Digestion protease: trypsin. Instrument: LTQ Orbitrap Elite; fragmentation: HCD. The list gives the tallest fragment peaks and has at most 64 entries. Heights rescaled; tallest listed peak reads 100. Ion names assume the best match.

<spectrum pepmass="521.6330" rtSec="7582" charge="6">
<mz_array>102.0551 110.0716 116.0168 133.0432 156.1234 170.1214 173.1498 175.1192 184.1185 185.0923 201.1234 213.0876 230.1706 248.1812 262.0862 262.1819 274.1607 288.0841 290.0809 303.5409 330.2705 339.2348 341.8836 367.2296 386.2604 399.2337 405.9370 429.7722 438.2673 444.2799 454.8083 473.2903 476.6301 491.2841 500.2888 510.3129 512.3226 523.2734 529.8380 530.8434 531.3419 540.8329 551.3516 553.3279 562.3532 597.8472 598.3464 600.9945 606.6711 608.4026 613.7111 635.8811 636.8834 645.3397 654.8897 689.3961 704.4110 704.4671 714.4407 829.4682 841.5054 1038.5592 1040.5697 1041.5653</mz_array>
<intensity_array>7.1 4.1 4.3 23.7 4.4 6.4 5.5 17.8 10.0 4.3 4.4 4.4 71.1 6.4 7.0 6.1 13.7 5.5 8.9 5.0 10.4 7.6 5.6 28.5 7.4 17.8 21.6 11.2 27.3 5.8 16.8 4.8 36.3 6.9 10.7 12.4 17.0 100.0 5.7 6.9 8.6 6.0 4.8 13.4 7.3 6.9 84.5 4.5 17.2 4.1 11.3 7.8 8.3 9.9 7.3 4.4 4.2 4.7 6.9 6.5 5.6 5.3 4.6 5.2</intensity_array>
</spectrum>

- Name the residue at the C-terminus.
  Arginine, written R.

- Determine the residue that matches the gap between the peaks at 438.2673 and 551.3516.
  The difference is 113.0843, which corresponds to leucine or isoleucine (L/I), residue mass 113.0841.

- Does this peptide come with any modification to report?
  Yes, modified as follows: a TMT 6/10/11-plex tag on the N-terminus, a TMT 6/10/11-plex tag on K4, carbamidomethylation on C9, a TMT 6/10/11-plex tag on K14 and a TMT 6/10/11-plex tag on K16.

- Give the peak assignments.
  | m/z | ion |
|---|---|
| 102.0551 | Imm-E |
| 110.0716 | Imm-H |
| 133.0432 | Imm-C(cam) |
| 175.1192 | y1 |
| 184.1185 | b1(2+) |
| 230.1706 | whole tag |
| 303.5409 | b4(3+) |
| 339.2348 | a1 |
| 367.2296 | b1 |
| 405.9370 | y7(3+) |
| 429.7722 | y6(2+) |
| 438.2673 | b2 |
| 444.2799 | y8(3+) |
| 454.8083 | b4(2+) |
| 476.6301 | y9(3+) |
| 510.3129 | y10(3+) |
| 551.3516 | b3 |
| 553.3279 | y11(3+) |
| 606.6711 | y12(3+) |
| 608.4026 | y7(2+) |
| 714.4407 | y9(2+) |
| 841.5054 | y6-NH3 |

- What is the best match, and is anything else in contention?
    (tmt)-HALK(tmt)NGDIC(cam)ETPDK(tmt)PK(tmt)GTAR - 99%

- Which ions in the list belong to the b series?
  b1, b2, b3 and b4.

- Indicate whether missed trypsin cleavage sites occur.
  2 missed: after K4 and K16.

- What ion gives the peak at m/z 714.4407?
  That's y9(2+) at m/z 714.4407, in other words the last 9 residues (PDKPKGTAR), charge 2+.